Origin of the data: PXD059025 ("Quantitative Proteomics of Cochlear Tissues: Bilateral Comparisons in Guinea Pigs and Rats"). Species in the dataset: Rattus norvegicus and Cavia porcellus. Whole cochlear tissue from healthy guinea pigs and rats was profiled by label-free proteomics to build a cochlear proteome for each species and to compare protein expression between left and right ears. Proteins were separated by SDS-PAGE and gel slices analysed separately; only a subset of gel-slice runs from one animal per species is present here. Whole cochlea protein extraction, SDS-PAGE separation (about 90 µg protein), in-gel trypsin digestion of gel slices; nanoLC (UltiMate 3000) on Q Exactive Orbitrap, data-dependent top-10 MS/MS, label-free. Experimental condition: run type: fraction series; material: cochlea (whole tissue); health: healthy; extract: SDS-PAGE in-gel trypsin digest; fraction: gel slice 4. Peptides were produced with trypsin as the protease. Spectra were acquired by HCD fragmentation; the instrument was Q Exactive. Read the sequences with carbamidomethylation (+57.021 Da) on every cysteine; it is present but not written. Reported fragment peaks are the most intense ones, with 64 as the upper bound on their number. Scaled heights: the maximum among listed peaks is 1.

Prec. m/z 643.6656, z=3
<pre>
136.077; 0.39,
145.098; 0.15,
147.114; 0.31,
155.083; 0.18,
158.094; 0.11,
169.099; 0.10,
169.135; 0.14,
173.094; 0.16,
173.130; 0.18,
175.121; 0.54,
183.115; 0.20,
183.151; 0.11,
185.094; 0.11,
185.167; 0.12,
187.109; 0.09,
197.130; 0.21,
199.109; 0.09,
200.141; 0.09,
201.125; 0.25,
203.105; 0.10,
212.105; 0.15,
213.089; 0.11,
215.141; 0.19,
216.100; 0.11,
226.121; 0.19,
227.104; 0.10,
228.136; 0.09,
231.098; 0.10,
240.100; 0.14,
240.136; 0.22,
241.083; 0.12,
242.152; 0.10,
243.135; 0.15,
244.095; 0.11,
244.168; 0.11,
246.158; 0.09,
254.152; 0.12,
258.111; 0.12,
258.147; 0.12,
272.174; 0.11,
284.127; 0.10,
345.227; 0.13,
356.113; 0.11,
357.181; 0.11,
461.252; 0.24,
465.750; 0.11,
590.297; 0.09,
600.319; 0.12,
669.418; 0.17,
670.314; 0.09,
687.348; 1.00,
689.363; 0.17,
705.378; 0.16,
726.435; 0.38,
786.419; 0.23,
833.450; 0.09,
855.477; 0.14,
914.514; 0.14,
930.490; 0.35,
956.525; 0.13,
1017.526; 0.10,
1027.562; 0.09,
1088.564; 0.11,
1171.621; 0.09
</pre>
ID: ATEEDVLEQKVPEATNR
Certainty: confident, 99%
Alternative assignments: none close
Precursor mass error: +13.6 ppm
Explained intensity: 28%
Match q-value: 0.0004
Observed mass: 1927.975 Da
Order not fixed by the main ion series: A1-T2, E3-L7, E8-Q9, A14-N16
Peak identities: 145.098 [a2] | 155.083 [b2-H2O] | 158.094 [y1-NH3] | 173.094 [b2] | 175.121 [y1] | 284.127 [b3-H2O] | 461.252 [y4] | 590.297 [y5] | 687.348 [y6] | 786.419 [y7] | 914.514 [y8] | 1171.621 [y10]